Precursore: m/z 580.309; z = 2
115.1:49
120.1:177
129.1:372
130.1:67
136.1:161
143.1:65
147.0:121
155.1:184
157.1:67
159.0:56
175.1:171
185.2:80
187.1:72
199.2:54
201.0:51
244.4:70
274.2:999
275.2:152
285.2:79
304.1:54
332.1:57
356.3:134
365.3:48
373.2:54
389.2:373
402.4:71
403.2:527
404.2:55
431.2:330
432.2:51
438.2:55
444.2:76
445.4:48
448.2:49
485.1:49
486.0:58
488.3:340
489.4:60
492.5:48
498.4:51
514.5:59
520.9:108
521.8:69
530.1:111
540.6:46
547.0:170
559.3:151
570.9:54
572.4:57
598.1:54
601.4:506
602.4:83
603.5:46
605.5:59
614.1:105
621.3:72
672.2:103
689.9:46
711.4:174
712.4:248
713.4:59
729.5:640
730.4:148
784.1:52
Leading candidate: (-17.03)-QYGVQIVDVR
Conf.: 99%
Molecular formula: C52H82N14O16; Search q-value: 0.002; Precursor neutral mass: 1158.603 Da
What each peak is:
m/z 175.1: y1
m/z 274.2: y2
m/z 389.2: y3
m/z 488.3: y4
m/z 601.4: y5
m/z 729.5: y6
m/z 365.3: y6 2+
m/z 332.1: b3
m/z 431.2: b4
m/z 559.3: b5
m/z 672.2: b6
m/z 711.4: y6-H2O
m/z 712.4: y6-NH3
m/z 356.3: y6-H2O 2+
m/z 304.1: a3
m/z 403.2: a4
m/z 136.1: Imm-Y
m/z 432.2: b4 iso1
m/z 489.4: y4 iso1
m/z 602.4: y5 iso1
m/z 713.4: y6-NH3 iso1
m/z 730.4: y6 iso1

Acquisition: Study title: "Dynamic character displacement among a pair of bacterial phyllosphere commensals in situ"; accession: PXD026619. Species in the dataset: Rhizobium sp. Leaf68 and Sphingomonas sp. Leaf257. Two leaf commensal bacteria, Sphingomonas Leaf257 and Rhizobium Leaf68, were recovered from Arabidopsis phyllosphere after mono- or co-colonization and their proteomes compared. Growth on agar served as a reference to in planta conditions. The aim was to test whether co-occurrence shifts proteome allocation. Digest: trypsin. Tandem mass spectra were obtained on Orbitrap Fusion by means of HCD fragmentation. Fragments were measured at unit resolution, so match them within 0.5 m/z.